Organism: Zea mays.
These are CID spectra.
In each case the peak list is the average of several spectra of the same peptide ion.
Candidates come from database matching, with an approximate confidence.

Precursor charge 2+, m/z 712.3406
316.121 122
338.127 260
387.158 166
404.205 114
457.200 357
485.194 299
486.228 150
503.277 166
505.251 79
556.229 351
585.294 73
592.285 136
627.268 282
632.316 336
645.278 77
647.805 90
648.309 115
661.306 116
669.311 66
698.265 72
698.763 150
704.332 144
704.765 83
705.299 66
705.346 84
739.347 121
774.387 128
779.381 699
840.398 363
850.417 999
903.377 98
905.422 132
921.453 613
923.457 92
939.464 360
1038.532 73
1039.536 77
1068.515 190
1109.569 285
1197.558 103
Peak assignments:
404.205: y3 +QEK
503.277: y4 +V
632.316: y5 +E
779.381: y6 +F
850.417: y7 +A
921.453: y8 +A
1068.515: y9 +F
1197.558: y10 +E
647.805: y11++ +P
645.278: b6
338.127: b3-H2O
485.194: b4-H2O
556.229: b5-H2O
627.268: b6-H2O
903.377: b8-H2O
648.309: y11++ iso1
Putative peptide: EPEFAAFEVQEK
Conf.: high
Modified residues: none | Formula: C65H94N14O22 | Calculated mass: 1422.6667 Da | Intensity explained: 58% | Cleavages seen: 9 of 11